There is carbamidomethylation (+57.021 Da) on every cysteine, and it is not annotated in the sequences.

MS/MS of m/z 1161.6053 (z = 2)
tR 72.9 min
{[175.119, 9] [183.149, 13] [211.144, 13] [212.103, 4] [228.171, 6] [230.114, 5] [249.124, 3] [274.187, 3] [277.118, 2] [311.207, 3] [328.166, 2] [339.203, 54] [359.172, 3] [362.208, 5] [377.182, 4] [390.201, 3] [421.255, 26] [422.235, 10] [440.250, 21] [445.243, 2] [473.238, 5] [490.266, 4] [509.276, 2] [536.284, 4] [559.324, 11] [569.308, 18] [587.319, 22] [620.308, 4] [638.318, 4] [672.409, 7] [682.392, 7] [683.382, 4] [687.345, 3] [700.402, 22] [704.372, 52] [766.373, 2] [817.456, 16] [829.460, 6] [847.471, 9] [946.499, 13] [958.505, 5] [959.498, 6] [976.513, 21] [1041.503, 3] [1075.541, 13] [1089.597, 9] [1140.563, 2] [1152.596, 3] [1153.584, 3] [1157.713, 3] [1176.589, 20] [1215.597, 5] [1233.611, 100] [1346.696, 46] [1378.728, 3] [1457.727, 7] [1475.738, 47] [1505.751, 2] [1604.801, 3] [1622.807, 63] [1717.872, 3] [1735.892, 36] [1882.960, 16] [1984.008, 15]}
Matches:
* PLQTFLFEIGTEELPADFVR (prob. 99%)
Formula: C109H164N24O32
Mass error: +0.7 ppm
Intensity explained: 95%
Bonds covered: 17 of 19
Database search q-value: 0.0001
Protein: Glycine--tRNA ligase beta subunit (glyS, Q55690)
Residues: 2-21
Organism: Synechocystis sp.
Neutral mass: 2321.196 Da
Order not fixed by the main ion series: P1-L2, P15-A16
Matched peaks:
mz,ion
175.119,y1
274.187,y2
421.255,y3
536.284,y4
704.372,y6
817.456,y7
946.499,y8
1075.541,y9
1176.589,y10
1233.611,y11
1346.696,y12
1475.738,y13
1622.807,y14
1735.892,y15
1882.960,y16
1984.008,y17
211.144,b2
339.203,b3
440.250,b4
587.319,b5
700.402,b6
847.471,b7
976.513,b8
1089.597,b9
1505.751,b13
687.345,y6-NH3
1215.597,y11-H2O
1457.727,y13-H2O
1604.801,y14-H2O
1717.872,y15-H2O
422.235,b4-H2O
569.308,b5-H2O
682.392,b6-H2O
683.382,b6-NH3
829.460,b7-H2O
958.505,b8-H2O
183.149,a2
311.207,a3
559.324,a5
672.409,a6
1152.596,precursor-H2O²⁺
212.103,int QT-H2O
230.114,int QT
249.124,int TF
277.118,int FE
359.172,int QTF-H2O
362.208,int TFL
377.182,int QTF
390.201,int LFE
490.266,int LQTF
509.276,int TFLF

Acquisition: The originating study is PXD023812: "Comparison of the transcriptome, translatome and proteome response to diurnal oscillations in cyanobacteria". The sample under study is from Synechocystis sp. PCC 6803 substr. GT-I. Conditions of this sample: strain: PCC 6803 substrain GT-I; material: cells; medium: BG-11; setting: turbidostat photobioreactor, artificial day-night light regime, 7% CO2. Proteins were digested with trypsin. Which instrument and fragmentation? Q Exactive HF and HCD.